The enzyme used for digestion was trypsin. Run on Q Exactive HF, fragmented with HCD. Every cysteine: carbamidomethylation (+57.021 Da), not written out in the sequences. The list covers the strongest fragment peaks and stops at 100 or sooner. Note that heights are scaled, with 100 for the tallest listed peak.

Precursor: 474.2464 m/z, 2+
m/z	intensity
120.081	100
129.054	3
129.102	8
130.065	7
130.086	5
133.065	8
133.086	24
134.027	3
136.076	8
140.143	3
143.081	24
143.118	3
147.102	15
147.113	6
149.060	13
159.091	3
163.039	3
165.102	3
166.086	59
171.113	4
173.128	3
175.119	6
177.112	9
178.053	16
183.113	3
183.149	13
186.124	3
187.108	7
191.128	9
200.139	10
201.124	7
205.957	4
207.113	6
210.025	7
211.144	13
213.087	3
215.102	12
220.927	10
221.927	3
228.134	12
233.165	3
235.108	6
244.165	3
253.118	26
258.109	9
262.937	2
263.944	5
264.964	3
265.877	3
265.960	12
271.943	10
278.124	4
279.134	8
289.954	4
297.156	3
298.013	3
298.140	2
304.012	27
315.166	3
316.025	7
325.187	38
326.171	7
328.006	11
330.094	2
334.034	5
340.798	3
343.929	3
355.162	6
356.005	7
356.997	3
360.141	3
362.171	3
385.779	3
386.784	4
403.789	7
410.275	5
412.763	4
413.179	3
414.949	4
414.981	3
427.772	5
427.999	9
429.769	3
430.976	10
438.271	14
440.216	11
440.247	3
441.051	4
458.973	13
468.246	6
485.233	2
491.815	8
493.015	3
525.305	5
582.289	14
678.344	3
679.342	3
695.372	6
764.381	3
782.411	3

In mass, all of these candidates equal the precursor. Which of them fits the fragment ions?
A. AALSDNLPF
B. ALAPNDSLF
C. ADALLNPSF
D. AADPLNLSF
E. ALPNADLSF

Choose D, AADPLNLSF. How many b and y ions does each candidate match? 3 for A, 3 for B, 5 for C, 9 for D and 5 for E.

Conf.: very strong
Fragment ions: 120.08 imm. F; 143.08 b2; 166.09 y1; 235.11 y2-H2O; 253.12 y2; 258.11 b3; 297.16 NLS-H2O internal; 315.17 NLS internal; 325.19 PLN internal; 326.17 DPL internal; 355.16 b4; 438.27 PLNL internal; 440.22 DPLN internal; 440.25 a5; 468.25 b5; 525.31 PLNLS internal; 582.29 b6; 678.34 b7-NH3; 695.37 b7; 782.41 b8